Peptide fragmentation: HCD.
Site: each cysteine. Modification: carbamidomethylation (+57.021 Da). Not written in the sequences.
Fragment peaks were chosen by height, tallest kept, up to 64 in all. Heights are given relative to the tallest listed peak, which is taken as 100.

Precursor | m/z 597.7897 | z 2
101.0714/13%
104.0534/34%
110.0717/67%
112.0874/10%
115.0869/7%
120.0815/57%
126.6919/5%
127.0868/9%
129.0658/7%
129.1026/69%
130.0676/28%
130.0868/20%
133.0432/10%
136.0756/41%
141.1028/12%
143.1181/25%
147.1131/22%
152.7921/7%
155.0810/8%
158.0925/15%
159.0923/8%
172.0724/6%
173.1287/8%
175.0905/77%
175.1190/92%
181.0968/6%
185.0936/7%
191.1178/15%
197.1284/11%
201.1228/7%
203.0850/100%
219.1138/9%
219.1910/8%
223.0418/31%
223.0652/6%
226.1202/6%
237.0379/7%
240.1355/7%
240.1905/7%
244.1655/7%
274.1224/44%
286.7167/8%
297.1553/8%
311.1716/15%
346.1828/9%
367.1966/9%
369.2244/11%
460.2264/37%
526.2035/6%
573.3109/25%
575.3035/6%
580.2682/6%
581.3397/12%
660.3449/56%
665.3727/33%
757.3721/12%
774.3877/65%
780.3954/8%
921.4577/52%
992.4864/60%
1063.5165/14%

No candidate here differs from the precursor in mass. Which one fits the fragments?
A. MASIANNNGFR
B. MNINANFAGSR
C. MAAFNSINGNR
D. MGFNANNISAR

C

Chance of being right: 0.99
Annotation: 104.0534: imm M | 112.0874: imm R-NH3 | 120.0815: imm F | 158.0925: y1-NH3+ | 172.0724: int NG | 173.1287: int SI-CO | 175.0905: a2+ | 175.1190: y1+ | 191.1178: int AF-CO | 201.1228: int SI | 203.0850: b2+ | 219.1138: int AF | 274.1224: b3+ | 346.1828: y3+ | 460.2264: y4+ | 573.3109: y5+ | 660.3449: y6+ | 774.3877: y7+ | 921.4577: y8+ | 992.4864: y9+ | 1063.5165: y10+